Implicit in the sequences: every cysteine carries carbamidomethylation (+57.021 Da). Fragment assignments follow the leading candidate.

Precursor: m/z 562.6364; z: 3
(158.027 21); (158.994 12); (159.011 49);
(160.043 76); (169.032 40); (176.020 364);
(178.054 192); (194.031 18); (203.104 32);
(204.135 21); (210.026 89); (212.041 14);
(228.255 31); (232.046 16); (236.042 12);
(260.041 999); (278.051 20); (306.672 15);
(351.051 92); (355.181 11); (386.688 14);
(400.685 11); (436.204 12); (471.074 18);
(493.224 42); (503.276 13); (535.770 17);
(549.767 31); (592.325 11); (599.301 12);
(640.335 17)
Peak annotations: y2 = 204.135; b6++ = 400.685; b7++ = 436.204; b8++ = 493.224; b4 = 503.276; b9++ = 549.767; y11++ = 592.325; b10++ = 599.301; b5 = 640.335
Candidate: RFQAHCANIVATLGK (prob. 90%)
Chemical formula: C73H120N24O20S; Error: +2.5 ppm; Share of listed intensity explained: 7%; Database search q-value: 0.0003; Measured neutral mass: 1684.887 Da; Residues the ladder does not order: R1-A4, A11-L13, G14-K15

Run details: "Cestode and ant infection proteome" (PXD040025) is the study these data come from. Organism: Temnothorax nylanderi. Digested with trypsin. Spectra were acquired by HCD fragmentation; the instrument was Q Exactive HF.